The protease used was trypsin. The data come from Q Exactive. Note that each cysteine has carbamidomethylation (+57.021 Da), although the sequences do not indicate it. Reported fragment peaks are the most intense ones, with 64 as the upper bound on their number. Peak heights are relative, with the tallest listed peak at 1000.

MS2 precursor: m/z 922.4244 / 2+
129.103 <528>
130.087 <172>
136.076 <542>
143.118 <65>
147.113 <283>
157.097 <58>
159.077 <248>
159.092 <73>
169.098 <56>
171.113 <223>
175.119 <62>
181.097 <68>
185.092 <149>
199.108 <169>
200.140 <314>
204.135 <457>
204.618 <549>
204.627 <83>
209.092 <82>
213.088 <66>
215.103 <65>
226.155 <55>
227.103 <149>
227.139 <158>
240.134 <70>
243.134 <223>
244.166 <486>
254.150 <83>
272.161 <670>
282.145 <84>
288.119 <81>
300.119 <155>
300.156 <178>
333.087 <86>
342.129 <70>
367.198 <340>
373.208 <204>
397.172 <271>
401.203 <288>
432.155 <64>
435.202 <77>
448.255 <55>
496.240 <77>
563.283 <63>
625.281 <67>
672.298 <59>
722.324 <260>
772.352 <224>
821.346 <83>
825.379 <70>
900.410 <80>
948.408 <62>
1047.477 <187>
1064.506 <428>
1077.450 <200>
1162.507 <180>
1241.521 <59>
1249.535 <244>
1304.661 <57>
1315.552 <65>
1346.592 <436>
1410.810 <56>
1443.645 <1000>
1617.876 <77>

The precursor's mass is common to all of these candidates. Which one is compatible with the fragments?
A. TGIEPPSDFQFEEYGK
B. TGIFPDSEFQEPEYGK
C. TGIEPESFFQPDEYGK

Option: A; peptide: TGIEPPSDFQFEEYGK. Matched b and y ions per candidate: 16 for A, 7 for B and 10 for C.

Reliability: almost certain, 99%
Assignments: y(1)-H2O at 129.103, y(1)-NH3 at 130.087, immonium Y at 136.076, internal GI-CO at 143.118, y(1) at 147.113, internal PS-CO at 157.097, b(2) at 159.077, internal GI at 171.113, internal PS at 185.092, internal EP-CO at 199.108, y(2) at 204.135, internal EP-H2O at 209.092, internal EP at 227.103, internal IE at 243.134, a(3) at 244.166, b(3)-H2O at 254.150, b(3) at 272.161, internal PPS at 282.145, internal PSD at 300.119, internal GIE at 300.156, y(3) at 367.198, a(4) at 373.208, internal PPSD at 397.172, b(4) at 401.203, y(4) at 496.240, y(5) at 625.281, internal PPSDFQ at 672.298, y(12)²⁺ at 722.324, y(6) at 772.352, y(7) at 900.410, y(8) at 1047.477, y(9) at 1162.507, y(10) at 1249.535, y(11) at 1346.592, y(12) at 1443.645